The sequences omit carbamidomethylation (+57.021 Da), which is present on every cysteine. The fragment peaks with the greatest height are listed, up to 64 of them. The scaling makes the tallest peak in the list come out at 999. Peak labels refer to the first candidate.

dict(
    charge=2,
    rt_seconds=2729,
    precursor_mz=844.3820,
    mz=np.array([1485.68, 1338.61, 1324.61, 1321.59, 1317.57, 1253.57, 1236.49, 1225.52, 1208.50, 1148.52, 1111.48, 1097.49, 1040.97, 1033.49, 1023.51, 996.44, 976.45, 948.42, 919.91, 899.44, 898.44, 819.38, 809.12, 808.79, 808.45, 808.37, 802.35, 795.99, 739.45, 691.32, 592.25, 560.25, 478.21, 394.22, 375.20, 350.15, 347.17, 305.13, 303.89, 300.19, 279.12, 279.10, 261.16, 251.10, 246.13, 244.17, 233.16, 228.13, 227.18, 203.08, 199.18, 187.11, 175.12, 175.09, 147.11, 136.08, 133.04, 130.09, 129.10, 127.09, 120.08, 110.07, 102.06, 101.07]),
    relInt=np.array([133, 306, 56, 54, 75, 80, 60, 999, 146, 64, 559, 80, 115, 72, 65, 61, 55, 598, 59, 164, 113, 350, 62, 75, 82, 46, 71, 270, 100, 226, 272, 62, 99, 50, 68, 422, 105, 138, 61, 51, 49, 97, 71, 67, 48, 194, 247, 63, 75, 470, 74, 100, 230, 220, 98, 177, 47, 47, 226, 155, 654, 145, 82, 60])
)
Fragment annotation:
1225.52	y10
120.08	Imm-F
948.42	y8
1111.48	y9
203.08	b2
350.15	b3
819.38	y7
1338.61	y11
592.25	y5
233.16	int(FI-CO)
175.12	y1
691.32	y6
175.09	a2
136.08	Imm-Y
1208.50	y10-NH3
1485.68	y12
347.17	y3
478.21	y4
102.06	Imm-E
261.16	int(FI)
802.35	y7-NH3
375.20	int(FIN)
228.13	int(IN)
560.25	b5-NH3
101.07	Imm-Q
1321.59	y11-NH3
279.12	int(MF)
First choice: AMFINYEQVNMGDR
Confidence: 0.99
Chemical formula: C72H110N20O23S2; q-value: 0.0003; Protein's organism: Homo sapiens

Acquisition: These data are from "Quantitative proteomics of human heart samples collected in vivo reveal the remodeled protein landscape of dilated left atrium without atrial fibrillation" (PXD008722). The material is from Homo sapiens. Conditions of this sample: material: right atrium biopsy; clinical group: mitral valve regurgitation; fraction: 7. Digestion enzyme: trypsin. MS/MS on Q Exactive, fragmentation by HCD.